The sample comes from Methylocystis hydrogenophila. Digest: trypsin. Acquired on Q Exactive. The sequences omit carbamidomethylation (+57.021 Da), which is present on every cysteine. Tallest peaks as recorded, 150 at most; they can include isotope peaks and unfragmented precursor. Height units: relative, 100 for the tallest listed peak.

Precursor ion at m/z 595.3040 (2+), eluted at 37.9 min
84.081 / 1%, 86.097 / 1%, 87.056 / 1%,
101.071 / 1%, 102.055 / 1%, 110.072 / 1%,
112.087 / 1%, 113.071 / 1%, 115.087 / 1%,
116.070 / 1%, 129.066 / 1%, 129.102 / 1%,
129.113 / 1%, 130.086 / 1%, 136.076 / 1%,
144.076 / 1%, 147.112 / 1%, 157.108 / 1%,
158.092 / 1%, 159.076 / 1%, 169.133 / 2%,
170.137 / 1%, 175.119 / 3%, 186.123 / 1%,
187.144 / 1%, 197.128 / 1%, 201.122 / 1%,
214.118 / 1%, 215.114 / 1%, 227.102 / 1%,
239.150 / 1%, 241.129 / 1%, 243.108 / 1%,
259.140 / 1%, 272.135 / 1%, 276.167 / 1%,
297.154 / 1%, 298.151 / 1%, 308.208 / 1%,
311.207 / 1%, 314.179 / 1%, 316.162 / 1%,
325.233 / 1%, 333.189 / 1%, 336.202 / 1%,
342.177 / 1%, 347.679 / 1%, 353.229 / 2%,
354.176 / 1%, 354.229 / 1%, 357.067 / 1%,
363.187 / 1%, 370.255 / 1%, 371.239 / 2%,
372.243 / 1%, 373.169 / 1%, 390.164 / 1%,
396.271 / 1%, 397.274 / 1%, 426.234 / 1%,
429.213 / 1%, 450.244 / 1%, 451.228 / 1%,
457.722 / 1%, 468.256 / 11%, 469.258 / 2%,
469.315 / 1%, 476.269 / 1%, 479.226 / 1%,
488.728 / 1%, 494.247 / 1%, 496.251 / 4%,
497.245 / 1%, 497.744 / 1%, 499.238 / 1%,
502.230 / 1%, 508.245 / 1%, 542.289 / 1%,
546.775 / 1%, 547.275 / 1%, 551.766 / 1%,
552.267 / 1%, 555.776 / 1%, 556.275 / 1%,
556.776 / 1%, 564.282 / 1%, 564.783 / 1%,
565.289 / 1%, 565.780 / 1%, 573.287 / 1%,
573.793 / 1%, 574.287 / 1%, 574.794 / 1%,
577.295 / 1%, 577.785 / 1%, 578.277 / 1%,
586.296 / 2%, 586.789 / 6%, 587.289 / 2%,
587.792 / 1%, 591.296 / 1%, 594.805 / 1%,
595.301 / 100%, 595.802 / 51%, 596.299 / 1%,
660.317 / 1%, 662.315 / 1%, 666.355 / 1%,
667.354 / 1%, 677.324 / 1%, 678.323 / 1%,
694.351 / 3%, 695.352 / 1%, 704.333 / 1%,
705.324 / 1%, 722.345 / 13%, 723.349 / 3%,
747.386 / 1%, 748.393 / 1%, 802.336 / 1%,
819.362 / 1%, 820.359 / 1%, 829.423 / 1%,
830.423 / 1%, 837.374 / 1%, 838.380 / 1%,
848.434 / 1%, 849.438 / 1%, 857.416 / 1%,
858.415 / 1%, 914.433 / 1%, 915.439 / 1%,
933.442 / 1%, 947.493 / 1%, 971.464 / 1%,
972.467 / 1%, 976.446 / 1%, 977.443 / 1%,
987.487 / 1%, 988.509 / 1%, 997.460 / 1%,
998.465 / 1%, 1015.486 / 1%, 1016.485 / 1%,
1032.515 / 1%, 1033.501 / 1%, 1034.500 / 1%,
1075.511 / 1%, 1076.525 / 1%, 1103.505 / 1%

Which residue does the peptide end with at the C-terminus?
Arginine, R.

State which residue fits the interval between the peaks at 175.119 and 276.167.
They sit 101.048 apart, and that matches threonine (T) (residue mass 101.048).

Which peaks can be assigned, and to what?
175.119: y1 +R
276.167: y2 +T
333.189: y3 +G
496.251: y4 +Y
722.345: y6 +PE
837.374: y7 +D
497.245: y8^2 +R
546.775: y9^2 +V
197.128: b2 +PV
353.229: b3 +R
468.256: b4 +D
694.351: b6 +PE
347.679: b6^2
857.416: b7 +Y
429.213: b7^2
914.433: b8 +G
457.722: b8^2
1015.486: b9 +T
508.245: b9^2
157.108: y1-H2O
158.092: y1-NH3
259.140: y2-NH3
316.162: y3-NH3
479.226: y4-NH3
704.333: y6-H2O
705.324: y6-NH3
819.362: y7-H2O
976.446: y8-NH3
488.728: y8-NH3^2
1075.511: y9-NH3
336.202: b3-NH3
450.244: b4-H2O
451.228: b4-NH3
677.324: b6-NH3
499.238: b9-H2O^2
169.133: a2
325.233: a3
666.355: a6
829.423: a7
987.487: a9
586.296: p-H2O^2
586.789: p-NH3^2
595.301: p^2
159.076: internal GT
227.102: internal PE
272.135: internal RD
390.164: internal PEY
102.055: E immonium
112.087: R-NH3 immonium
129.113: R immonium
136.076: Y immonium
170.137: a2 iso1
469.258: b4 iso1
497.744: y8^2 iso1
547.275: y9^2 iso1
587.289: p-NH3^2 iso1
587.792: p-NH3^2 iso2
595.802: p^2 iso1
596.299: p^2 iso2
667.354: a6 iso1
678.323: b6-NH3 iso1
695.352: b6 iso1
723.349: y6 iso1
820.359: y7-H2O iso1
830.423: a7 iso1
838.380: y7 iso1
858.415: b7 iso1
915.439: b8 iso1
977.443: y8-NH3 iso1
1016.485: b9 iso1

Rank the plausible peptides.
1. PVRDPEYGTR, very likely, 90%

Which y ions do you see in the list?
y1, y2, y3, y4, y6, y7, y8 and y9.